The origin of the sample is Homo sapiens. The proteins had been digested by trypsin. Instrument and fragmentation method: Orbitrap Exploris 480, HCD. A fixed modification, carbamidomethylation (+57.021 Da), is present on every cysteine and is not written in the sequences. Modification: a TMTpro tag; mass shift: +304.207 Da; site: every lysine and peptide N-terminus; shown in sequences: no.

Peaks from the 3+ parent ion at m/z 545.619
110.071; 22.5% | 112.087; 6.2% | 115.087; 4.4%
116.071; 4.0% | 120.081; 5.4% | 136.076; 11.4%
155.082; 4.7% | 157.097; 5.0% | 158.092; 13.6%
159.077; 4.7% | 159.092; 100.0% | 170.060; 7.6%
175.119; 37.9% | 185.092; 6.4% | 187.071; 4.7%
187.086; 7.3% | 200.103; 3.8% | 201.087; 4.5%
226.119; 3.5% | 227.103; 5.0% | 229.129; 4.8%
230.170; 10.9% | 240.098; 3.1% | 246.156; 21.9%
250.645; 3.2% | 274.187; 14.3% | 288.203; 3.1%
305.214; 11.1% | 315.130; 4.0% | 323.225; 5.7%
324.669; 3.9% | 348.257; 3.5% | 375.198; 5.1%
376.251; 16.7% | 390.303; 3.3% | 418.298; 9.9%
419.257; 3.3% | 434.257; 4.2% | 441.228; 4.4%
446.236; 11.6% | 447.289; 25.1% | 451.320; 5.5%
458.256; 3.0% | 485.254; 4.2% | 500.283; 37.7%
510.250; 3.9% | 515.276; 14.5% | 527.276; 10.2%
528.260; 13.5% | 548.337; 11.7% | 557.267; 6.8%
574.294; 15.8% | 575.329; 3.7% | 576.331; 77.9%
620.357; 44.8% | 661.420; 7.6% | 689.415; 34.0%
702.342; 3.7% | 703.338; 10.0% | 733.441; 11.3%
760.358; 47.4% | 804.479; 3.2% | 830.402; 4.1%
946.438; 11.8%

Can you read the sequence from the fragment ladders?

A neutral mass of 1633.835 Da follows from the precursor at m/z 545.619 with charge 3+.

y series, read from the C-terminus, beginning at water plus a proton (19.018):
y1 175.119: +156.101 = R
y2 246.156: +71.037 = A
y3 375.198: +129.042 = E
y4 446.236: +71.038 = A
y5 574.294: +128.058 = Q
y6 703.338: +129.044 = E
y7 760.358: +57.020 = G
y8 946.438: +186.080 = W
How far from the last y ion to MH+? 688.40 = a gap, not read here

b ladder as read from the N-terminus, with a proton (1.007) as the base:
b1 376.251: +375.244 = A with the terminal +304.21
b2 447.289: +71.038 = A
b3 576.331: +129.042 = E
b4 689.415: +113.084 = L/I

So the match is AAELWGEQAEAR, and its mass works out to 1633.838 Da. The mass differences alone cannot distinguish L from I.

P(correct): 0.99
Labelled peaks:
m/z 112.087: imm R-17
m/z 158.092: y1-17
m/z 159.077: internal GE-28
m/z 159.092: imm W
m/z 175.119: y1
m/z 187.071: internal GE
m/z 200.103: internal QA
m/z 201.087: internal AE
m/z 229.129: y2-17
m/z 246.156: y2
m/z 305.214: cleaved tag
m/z 315.130: internal GEQ
m/z 348.257: a1
m/z 375.198: y3
m/z 376.251: b1
m/z 446.236: y4
m/z 447.289: b2
m/z 548.337: a3
m/z 557.267: y5-17
m/z 574.294: y5
m/z 576.331: b3
m/z 661.420: a4
m/z 689.415: b4
m/z 703.338: y6
m/z 760.358: y7
m/z 946.438: y8